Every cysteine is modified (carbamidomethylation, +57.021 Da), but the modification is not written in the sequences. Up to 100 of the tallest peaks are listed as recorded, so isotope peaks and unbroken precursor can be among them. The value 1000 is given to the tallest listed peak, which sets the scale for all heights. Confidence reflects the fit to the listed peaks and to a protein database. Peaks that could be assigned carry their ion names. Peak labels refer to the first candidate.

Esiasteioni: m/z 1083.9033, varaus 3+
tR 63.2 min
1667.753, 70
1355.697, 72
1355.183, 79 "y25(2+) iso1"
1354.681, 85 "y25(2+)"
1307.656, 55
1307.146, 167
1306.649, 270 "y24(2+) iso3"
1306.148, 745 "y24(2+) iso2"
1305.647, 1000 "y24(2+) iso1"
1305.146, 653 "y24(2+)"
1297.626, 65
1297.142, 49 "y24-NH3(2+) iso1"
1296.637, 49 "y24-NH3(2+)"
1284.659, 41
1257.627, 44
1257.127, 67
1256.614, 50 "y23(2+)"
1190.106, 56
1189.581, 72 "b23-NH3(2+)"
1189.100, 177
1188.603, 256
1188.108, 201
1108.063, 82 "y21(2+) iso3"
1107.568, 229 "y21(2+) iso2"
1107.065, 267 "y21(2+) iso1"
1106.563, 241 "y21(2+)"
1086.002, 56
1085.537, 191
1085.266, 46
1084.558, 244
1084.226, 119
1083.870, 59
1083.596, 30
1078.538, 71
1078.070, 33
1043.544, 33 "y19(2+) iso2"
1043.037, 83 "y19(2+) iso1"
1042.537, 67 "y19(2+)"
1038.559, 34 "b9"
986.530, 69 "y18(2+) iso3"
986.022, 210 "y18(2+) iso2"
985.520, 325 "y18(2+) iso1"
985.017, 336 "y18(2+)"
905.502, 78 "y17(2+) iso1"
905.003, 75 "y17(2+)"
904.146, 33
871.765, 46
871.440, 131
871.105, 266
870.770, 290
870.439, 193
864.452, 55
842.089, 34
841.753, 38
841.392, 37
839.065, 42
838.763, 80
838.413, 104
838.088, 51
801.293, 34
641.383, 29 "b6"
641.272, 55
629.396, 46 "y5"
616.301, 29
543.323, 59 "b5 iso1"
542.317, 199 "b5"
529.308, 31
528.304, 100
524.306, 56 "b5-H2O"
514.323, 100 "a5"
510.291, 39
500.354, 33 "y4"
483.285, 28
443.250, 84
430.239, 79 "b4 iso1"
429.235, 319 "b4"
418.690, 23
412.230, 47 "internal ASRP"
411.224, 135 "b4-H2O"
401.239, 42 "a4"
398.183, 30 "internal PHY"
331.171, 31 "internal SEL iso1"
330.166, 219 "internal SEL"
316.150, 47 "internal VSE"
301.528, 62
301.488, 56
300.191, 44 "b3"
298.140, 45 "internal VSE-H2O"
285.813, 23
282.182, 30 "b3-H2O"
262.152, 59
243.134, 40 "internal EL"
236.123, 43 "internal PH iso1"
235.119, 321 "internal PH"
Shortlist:
#1 IVSELVPHYGADCPAAVVAMASRPEELVLR | 0.90
Mods: only the fixed ones
Elemental formula: C143H233N39O43S2
Monoisotopic mass: 3248.6686 Da
Mass error: +6.0 ppm
Explained intensity: 63%
Cleavages seen: 11 of 29
Precursor neutral mass: 3248.688 Da
Residues the ladder does not order: I1-S3, H8-Y9, G10-A11, P14-E25, L27-R30

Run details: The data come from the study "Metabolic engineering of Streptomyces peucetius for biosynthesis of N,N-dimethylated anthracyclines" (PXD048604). Species: Streptomyces peucetius subsp. caesius. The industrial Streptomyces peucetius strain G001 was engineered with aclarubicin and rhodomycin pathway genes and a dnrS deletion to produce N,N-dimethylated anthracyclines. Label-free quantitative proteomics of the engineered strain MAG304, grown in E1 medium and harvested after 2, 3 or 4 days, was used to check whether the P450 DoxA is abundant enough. The peptides result from digestion with trypsin. Measured on Q Exactive HF (HCD).